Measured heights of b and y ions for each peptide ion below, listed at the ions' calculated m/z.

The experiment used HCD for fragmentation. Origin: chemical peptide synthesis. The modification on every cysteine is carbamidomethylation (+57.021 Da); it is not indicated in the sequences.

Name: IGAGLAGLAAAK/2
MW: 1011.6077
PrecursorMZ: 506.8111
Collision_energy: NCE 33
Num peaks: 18
147.113 12 y1
171.113 69 b2
218.150 17 y2
242.150 27 b3
289.187 20 y3
299.171 31 b4
357.729 2 y8^2
360.224 25 y4
412.255 6 b5
473.308 8 y5
483.293 7 b6
530.330 54 y6
540.314 4 b7
601.367 93 y7
714.451 18 y8
771.472 53 y9
842.509 33 y10
899.531 100 y11

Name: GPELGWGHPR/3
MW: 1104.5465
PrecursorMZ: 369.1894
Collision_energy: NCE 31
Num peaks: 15
155.081 33 b2
175.119 18 y1
205.119 9 y3^2
233.630 8 y4^2
272.172 82 y2
284.124 15 b3
326.669 10 y5^2
355.180 27 y6^2
409.231 17 y3
411.722 12 y7^2
466.252 100 y4
476.243 3 y8^2
652.331 22 y5
709.353 69 y6
822.437 4 y7

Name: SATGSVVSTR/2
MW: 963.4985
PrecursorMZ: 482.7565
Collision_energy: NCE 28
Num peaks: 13
159.076 61 b2
175.119 30 y1
260.124 18 b3
276.167 8 y2
317.146 4 b4
363.199 42 y3
403.722 30 y8^2
462.267 89 y4
503.246 3 b6
561.336 45 y5
648.367 55 y6
705.389 100 y7
806.437 98 y8

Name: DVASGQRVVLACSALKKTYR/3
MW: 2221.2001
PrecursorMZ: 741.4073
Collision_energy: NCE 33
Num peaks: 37
175.119 37 y1
215.103 59 b2
286.140 18 b3
338.182 7 y2
348.214 10 y5^2
357.680 9 b7^2
373.172 4 b4
404.756 14 y6^2
407.214 11 b8^2
439.230 21 y3
440.274 8 y7^2
456.749 10 b9^2
483.790 15 y8^2
513.291 10 b10^2
548.809 11 b11^2
563.805 24 y9^2
567.325 63 y4
599.324 20 y10^2
628.824 3 b12^2
655.866 7 y11^2
695.420 62 y5
714.353 10 b7
808.504 38 y6
813.421 16 b8
879.541 26 y7
912.490 43 b9
925.525 22 y16^2
966.573 34 y8
969.041 52 y17^2
1004.560 100 y18^2
1025.574 22 b10
1096.611 25 b11
1126.604 25 y9
1197.641 17 y10
1256.642 4 b12
1310.725 7 y11
1414.711 4 b14

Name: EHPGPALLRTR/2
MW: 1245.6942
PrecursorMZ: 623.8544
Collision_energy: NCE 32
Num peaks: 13
175.119 7 y1
267.109 38 b2
276.167 2 y2
364.162 2 b3
413.767 2 y7^2
421.183 2 b4
442.277 3 y8^2
490.804 100 y9^2
559.333 34 y10^2
826.526 4 y7
883.547 5 y8
980.600 27 y9
1072.590 1 b10

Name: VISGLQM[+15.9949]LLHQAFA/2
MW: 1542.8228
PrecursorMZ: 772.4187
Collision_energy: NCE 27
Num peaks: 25
213.160 100 b2
237.123 72 y2
300.192 24 b3
357.213 35 b4
470.297 15 b5
554.813 7 b10^2
573.278 49 y5
598.356 12 b6
618.842 53 b11^2
654.361 95 b12^2
666.342 20 y12^2
686.362 18 y6
727.895 13 b13^2
745.391 12 b7
799.446 13 y7
858.475 16 b8
946.482 34 y8
971.559 9 b9
1074.540 34 y9
1108.618 9 b10
1187.624 12 y10
1236.677 8 b11
1244.646 28 y11
1307.714 35 b12
1331.678 95 y12

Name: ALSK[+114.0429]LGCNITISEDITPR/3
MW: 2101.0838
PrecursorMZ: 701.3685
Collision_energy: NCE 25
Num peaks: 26
175.119 6 y1
185.128 18 b2
272.172 13 y2
373.219 15 y3
409.206 5 y7^2
479.742 5 b8^2
486.303 12 y4
514.298 5 b4
536.284 7 b9^2
572.814 6 y10^2
586.808 11 b10^2
601.330 27 y5
627.382 11 b5
643.350 3 b11^2
730.373 27 y6
794.904 4 y14^2
808.901 5 b14^2
817.405 100 y7
844.435 9 b7
930.489 47 y8
958.477 20 b8
959.489 29 y16^2
1031.537 60 y9
1071.562 11 b9
1172.609 10 b10
1285.693 4 b11

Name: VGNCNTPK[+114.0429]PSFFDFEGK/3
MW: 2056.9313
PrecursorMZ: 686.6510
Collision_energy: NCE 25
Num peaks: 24
147.113 6 y1
157.097 5 b2
204.134 10 y2
271.140 9 b3
431.171 4 b4
480.245 11 y4
493.230 14 b8^2
537.251 57 y9^2
545.214 6 b5
595.272 9 y5
646.261 21 b6
658.320 8 y10^2
706.846 50 y11^2
742.341 20 y6
757.370 10 y12^2
814.391 5 y13^2
889.409 12 y7
894.406 7 y14^2
951.428 9 y15^2
976.441 15 y8
979.939 12 y16^2
985.452 21 b8
1073.494 100 y9
1412.684 5 y11

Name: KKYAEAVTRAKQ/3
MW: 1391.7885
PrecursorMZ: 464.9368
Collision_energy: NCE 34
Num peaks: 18
129.102 100 b2^2
147.076 43 y1
257.197 7 b2
387.235 5 y7^2
451.756 7 y8^2
502.310 8 y4
559.819 8 b10^2
568.807 18 y10^2
603.357 48 y5
620.340 6 b5
623.867 9 b11^2
632.854 13 y11^2
691.377 15 b6
702.426 26 y6
773.463 28 y7
902.505 17 y8
973.543 20 y9
1136.606 15 y10

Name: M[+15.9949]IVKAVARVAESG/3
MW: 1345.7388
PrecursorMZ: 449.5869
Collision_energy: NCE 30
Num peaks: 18
163.071 85 y2
261.127 33 b2
360.195 30 b3
443.271 16 b8^2
492.805 7 b9^2
494.283 4 y10^2
528.323 30 b10^2
543.817 5 y11^2
559.327 11 b5
592.845 100 b11^2
618.321 4 y6
636.361 16 b12^2
658.396 3 b6
689.358 15 y7
788.426 3 y8
859.463 7 y9
885.534 2 b8
984.602 1 b9

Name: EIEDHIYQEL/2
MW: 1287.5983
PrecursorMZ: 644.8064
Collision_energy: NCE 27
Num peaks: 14
132.102 49 y1
243.134 100 b2
261.145 16 y2
372.177 5 b3
389.203 7 y3
450.709 3 b7^2
624.262 20 b5
737.346 38 b6
802.409 3 y6
900.410 46 b7
917.436 10 y7
1028.468 76 b8
1046.479 17 y8
1157.511 40 b9